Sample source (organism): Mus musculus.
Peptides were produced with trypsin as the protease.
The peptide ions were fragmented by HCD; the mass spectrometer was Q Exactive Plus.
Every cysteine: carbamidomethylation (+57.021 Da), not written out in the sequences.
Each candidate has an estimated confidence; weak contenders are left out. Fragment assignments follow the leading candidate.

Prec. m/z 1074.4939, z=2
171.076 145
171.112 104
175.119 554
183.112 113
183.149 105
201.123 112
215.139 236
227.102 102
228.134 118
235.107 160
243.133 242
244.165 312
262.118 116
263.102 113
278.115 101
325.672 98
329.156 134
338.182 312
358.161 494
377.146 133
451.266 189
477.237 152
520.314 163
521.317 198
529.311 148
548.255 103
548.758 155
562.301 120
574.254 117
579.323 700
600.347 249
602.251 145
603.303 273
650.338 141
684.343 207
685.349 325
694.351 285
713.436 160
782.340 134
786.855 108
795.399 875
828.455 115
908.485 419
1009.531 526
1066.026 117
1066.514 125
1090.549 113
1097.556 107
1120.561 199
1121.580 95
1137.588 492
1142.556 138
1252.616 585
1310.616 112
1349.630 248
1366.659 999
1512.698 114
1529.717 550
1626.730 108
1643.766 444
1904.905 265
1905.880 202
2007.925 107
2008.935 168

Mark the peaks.
y1+	175.119
y2+	338.182
y3+	451.266
y4+	579.323
y5+	694.351
y6+	795.399
y7+	908.485
y8+	1009.531
y9+	1137.588
y10+	1252.616
y11+	1366.659
y12+	1529.717
y13+	1643.766
b2+	243.133
b3+	358.161
b6+	782.340
y4-NH3+	562.301
y9-NH3+	1120.561
y11-NH3+	1349.630
y12-NH3+	1512.698
y13-NH3+	1626.730
b5-NH3+	602.251
a2+	215.139
internal DF-CO	235.107
internal FN	262.118
internal DF	263.102
internal NY	278.115
internal DFN	377.146

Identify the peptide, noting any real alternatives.
LEDFNYNN[+0.9840]QTITDQIYR
Confidence: 98%

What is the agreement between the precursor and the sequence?
With a calculated m/z of 1074.4976, the error comes to -3.5 ppm.

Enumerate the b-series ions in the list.
b2, b3 and b6.

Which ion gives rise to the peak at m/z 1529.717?
Identity of m/z 1529.717: y12+ - the last 12 residues (YNNQTITDQIYR), charge 1+.

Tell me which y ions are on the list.
y1, y2, y3, y4, y5, y6, y7, y8, y9, y10, y11, y12 and y13.